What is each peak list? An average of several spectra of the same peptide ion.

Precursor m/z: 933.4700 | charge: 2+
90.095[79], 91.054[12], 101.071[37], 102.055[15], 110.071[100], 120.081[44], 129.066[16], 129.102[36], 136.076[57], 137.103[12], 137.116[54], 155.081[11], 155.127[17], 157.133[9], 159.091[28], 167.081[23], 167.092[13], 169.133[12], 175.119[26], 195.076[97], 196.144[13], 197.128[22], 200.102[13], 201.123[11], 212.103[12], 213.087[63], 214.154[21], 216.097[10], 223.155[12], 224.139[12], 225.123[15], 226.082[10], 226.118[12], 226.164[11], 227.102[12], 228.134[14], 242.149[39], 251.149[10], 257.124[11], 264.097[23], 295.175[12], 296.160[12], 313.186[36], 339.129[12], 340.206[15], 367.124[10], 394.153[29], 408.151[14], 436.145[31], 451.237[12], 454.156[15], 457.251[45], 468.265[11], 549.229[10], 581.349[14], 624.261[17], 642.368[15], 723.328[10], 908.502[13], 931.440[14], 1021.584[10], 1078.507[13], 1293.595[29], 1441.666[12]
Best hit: QLAIFNTFC[+57.0215]EGKPGQR (prob. 99%)
Modified residues: carbamidomethylation on C9 | Bonds covered: 8 of 15 | Source protein: Alanine racemase, biosynthetic (alr, P0A6B4) | Location: 174-189 | Organism: Escherichia coli | Stretches of unproven order: Q1-L2, I4-F5, N6-T7, C9-E10, G11-K12, P13-Q15
Peak identities: y4 at 457.251; imm(F) at 120.081; b2 at 242.149; a1 at 101.071; b3 at 313.186; y11 at 1293.595; y1 at 175.119; a2 at 214.154; imm(E) at 102.055; y6 at 642.368; b2-NH3 at 225.123; y8 at 931.440; y9 at 1078.507; b2-H2O at 224.139; b3-NH3 at 296.160; b3-H2O at 295.175

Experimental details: Taxon: Escherichia coli. Spectra were acquired by HCD fragmentation.